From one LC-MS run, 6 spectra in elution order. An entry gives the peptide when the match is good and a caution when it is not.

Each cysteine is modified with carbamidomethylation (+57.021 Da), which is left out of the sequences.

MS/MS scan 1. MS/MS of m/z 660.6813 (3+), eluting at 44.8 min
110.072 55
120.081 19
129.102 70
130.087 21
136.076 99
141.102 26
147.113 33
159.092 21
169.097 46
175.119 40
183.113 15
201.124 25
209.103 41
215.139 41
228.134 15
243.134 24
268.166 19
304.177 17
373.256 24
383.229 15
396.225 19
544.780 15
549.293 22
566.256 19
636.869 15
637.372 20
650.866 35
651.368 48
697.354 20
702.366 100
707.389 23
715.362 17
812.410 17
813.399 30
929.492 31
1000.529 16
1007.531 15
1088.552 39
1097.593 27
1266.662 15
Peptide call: AAGDTLSVPAPAVQPEESLK
Posterior probability: 0.90
Theoretical neutral mass: 1979.0211 Da
Error: +0.5 ppm
Bonds covered: 7 of 19
Source protein: MICOS complex subunit MIC60 (IMMT, Q16891)
Peaks accounted for:
702.366 y6
129.102 y1-18
147.113 y1
929.492 y8
813.399 y7-17
1097.593 y10
549.293 y10^2
130.087 y1-17
697.354 b8-18
396.225 internal PAVQ
268.166 internal VPA
715.362 b8
812.410 b9
1000.529 y9

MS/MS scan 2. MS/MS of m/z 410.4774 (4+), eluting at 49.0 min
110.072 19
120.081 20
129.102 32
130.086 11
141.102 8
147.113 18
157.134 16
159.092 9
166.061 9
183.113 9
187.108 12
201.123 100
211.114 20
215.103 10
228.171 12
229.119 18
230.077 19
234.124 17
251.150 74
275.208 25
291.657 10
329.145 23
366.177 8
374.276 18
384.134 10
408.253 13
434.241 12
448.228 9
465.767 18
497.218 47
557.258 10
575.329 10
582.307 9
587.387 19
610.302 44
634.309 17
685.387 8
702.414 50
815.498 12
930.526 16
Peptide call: LHN(deam)MIVDLDNVVKK
Posterior probability: 0.99
Theoretical neutral mass: 1637.8811 Da
Error: -0.4 ppm
Bonds covered: 11 of 13
Source protein: MICOS complex subunit MIC60 (IMMT, Q16891)
Peaks accounted for:
201.123 internal DL-28
251.150 b2
702.414 y6
497.218 b4
610.302 b5
129.102 y1-18
275.208 y2
329.145 internal DNV
110.072 H immonium
587.387 y5
230.077 internal DN
147.113 y1
465.767 y8^2
229.119 internal DL
374.276 y3
930.526 y8
408.253 y7^2
187.108 internal VD-28
228.171 internal VK
815.498 y7
130.086 y1-17
215.103 internal VD
384.134 internal HN(deam)M
582.307 a5
685.387 y6-17
366.177 b3

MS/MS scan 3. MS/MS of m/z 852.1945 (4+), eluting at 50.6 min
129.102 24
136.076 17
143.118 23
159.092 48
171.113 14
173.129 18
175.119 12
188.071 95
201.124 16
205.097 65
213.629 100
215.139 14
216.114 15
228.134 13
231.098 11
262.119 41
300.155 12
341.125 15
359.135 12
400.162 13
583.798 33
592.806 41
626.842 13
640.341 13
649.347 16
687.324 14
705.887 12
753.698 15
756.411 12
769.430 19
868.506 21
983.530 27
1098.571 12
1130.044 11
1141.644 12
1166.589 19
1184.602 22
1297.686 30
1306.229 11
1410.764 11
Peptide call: no confident match

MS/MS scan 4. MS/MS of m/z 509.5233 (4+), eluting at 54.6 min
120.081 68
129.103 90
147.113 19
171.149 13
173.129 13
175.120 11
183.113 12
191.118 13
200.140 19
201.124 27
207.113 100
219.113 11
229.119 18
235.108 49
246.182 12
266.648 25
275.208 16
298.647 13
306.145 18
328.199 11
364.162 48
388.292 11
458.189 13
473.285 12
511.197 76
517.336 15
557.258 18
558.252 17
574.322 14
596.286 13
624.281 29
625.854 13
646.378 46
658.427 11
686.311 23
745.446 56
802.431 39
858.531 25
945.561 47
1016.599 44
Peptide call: AKQN(deam)DQVSFASLVEELKK
Posterior probability: 0.90
Theoretical neutral mass: 2034.0633 Da
Error: +0.4 ppm
Bonds covered: 14 of 17
Source protein: Kinectin (KTN1, Q86UP2)
Peaks accounted for:
207.113 internal SF-28
129.103 y1-18
120.081 F immonium
745.446 y6
235.108 internal SF
945.561 y8
646.378 y5
1016.599 y9
201.124 internal SL
858.531 y7
686.311 b6
147.113 y1
200.140 b2
306.145 internal SFA
229.119 internal VE
558.252 b5
275.208 y2
517.336 y4
625.854 y11^2
191.118 internal FA-28
458.189 internal N(deam)DQV
173.129 internal SL-28
183.113 b2-17
473.285 y8^2
388.292 y3
219.113 internal FA
328.199 b3

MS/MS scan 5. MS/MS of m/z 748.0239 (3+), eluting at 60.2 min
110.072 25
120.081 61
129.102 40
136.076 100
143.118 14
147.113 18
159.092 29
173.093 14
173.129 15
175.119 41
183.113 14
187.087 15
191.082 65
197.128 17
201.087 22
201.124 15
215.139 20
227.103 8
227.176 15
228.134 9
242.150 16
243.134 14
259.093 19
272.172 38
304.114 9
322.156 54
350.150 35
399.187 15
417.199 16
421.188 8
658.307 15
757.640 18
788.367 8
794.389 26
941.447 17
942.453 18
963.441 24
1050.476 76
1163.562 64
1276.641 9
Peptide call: YWAEISDTIISGTFHQW(diox)R
Posterior probability: 0.40
Peaks accounted for:
136.076 Y immonium
1050.476 y8
1163.562 y9
120.081 F immonium
322.156 a2
175.119 y1
350.150 b2
159.092 W immonium
110.072 H immonium
963.441 y7
201.087 internal AE
215.139 internal TI
197.128 internal TI-18
417.199 internal ISDT
201.124 internal IS
173.129 internal IS-28
227.176 internal II
658.307 y4
243.134 internal EI
173.093 internal AE-28
183.113 internal IS-18
1276.641 y10
304.114 internal SDT
421.188 b3

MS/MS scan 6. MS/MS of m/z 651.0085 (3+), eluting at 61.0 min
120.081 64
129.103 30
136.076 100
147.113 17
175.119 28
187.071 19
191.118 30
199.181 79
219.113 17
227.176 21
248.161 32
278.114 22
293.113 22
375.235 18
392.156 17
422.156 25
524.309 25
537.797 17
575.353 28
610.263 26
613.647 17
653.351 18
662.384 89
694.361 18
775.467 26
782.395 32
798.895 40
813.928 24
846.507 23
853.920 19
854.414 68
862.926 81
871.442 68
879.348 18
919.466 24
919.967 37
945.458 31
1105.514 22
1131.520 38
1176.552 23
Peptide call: IIQEQDAGLDALSSIISR, carrying a sodium ion in place of a proton (+21.982 Da) at an undetermined site
Posterior probability: 0.90
Source protein: Syntaxin-8 (STX8, Q9UNK0)
Peaks accounted for:
662.384 y6
862.926 y16^2
199.181 a2
854.414 y16-17^2
798.895 y15^2
919.967 y17^2 iso1
575.353 y5
175.119 y1
775.467 y7
919.466 y17^2
846.507 y8
1176.552 b11
1105.514 b10
227.176 b2
853.920 y16-18^2
187.071 internal DA
375.235 y3

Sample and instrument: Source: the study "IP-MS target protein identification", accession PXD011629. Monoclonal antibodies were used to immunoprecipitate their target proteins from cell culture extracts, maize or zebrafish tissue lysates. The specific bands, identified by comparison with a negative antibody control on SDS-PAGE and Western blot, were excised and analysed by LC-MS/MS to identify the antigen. Conditions of this sample: material: SDS-PAGE gel band of immunoprecipitate; treatment: immunoprecipitation with monoclonal antibody; extract: antibody pull-down, in-gel digest. Protein digestion was performed with trypsin. These are HCD spectra.